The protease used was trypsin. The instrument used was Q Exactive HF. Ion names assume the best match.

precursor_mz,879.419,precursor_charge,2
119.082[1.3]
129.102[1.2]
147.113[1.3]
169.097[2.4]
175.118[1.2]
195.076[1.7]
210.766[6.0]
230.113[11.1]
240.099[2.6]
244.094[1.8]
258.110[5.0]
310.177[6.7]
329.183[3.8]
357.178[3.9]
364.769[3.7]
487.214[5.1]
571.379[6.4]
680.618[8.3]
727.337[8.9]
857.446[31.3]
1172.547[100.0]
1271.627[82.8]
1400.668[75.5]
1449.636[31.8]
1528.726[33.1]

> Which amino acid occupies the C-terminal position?
K = lysine.

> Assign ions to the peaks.
y1-H2O+ at 129.102; y1+ at 147.113; b2+ at 230.113; int QE-H2O at 240.099; int QE at 258.110; y2+ at 310.177; int QEV at 357.178; b4+ at 487.214; y6+ at 857.446; y9+ at 1172.547; y10+ at 1271.627; y11+ at 1400.668; y12+ at 1528.726

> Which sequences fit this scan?
TQQEVAEDYRLDYK (prob. 99%)

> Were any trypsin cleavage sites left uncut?
The missed-cleavage count is 1, with no cut after R10.